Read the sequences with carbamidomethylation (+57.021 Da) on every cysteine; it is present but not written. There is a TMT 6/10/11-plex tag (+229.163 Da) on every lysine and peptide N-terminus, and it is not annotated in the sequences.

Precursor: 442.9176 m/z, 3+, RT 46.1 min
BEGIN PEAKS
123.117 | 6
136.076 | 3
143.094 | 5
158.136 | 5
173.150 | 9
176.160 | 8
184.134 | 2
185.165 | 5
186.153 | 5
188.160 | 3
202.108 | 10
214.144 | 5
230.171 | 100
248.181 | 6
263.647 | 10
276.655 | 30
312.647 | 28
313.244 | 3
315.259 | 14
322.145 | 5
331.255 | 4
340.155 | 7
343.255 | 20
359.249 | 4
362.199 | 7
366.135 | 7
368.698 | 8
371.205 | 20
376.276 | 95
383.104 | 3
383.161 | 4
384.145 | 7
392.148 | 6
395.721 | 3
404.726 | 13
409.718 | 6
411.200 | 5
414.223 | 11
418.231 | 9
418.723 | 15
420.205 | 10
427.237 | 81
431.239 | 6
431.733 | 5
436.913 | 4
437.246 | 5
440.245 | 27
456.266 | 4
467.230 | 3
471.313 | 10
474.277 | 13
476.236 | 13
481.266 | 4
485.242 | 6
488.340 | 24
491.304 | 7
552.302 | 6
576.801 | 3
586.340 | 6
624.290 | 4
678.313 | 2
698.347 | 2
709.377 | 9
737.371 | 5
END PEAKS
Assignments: 376.28 [y1 +K], 491.30 [y2 +D], 343.26 [b1 +L], 471.31 [b2 +Q], 624.29 [b3 +D[Cation:Ca]], 737.37 [b4 +L], 359.25 [y1-NH3], 474.28 [y2-NH3], 420.21 [y5-NH3²⁺], 315.26 [a1], 709.38 [a4], 436.91 [parent-H2O³⁺], 366.14 [internal D[Cation:Ca]LV], 230.17 [cleaved tag], 437.25 [parent-H2O³⁺ M+1]
ID: LQDLVDK + a calcium ion in place of two protons (+37.947 Da) (site open)
Chance of being right: 90%

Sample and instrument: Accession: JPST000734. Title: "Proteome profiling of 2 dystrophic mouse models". Taxonomy: Mus musculus. Recorded for this sample: strain: C57BL/6 background; material: tibialis anterior muscle; health: mixed: healthy and Duchenne muscular dystrophy models; time: 80 weeks of age; multiplexed genotypes: wild type, mdx, mdx52 (3 mice each); fraction: IEF fraction 45. Peptides were generated by digestion with trypsin. Instrument and fragmentation method: Q Exactive, HCD.